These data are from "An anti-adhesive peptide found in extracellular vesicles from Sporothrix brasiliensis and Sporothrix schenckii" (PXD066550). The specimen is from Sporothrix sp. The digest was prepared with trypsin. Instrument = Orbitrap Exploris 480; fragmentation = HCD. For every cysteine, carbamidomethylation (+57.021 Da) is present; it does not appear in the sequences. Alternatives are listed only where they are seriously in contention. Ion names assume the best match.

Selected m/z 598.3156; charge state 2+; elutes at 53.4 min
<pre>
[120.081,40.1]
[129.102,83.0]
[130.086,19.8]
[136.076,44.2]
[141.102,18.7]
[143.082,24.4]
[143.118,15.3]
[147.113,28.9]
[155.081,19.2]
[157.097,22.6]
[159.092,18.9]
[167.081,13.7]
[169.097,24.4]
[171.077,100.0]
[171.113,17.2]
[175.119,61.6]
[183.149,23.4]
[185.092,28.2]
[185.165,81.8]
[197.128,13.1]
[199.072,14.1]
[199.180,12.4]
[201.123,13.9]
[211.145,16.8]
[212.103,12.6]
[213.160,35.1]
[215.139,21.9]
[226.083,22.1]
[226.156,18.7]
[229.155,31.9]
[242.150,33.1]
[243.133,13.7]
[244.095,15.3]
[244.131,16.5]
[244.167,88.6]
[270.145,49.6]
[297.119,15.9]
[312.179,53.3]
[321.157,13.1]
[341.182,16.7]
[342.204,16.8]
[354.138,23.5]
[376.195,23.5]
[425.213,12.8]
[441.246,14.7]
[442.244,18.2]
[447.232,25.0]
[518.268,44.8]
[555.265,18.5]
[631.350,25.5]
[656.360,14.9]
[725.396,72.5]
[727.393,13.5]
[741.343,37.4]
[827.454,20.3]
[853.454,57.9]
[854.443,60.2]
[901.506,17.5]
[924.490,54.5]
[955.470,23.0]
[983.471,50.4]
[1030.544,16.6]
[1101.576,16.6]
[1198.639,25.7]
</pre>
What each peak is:
175.119,y1
312.179,y2
555.265,y4
741.343,y5
983.471,y7
213.160,b2
342.204,b3
185.165,a2
159.092,imm W
Best match: VIELWQDHR
ID confidence: firm, 99%
Calculated monoisotopic mass: 1194.6146 Da; Cleavages seen: 6 of 8; Residues whose order the peaks leave open: V1-I2, Q6-D7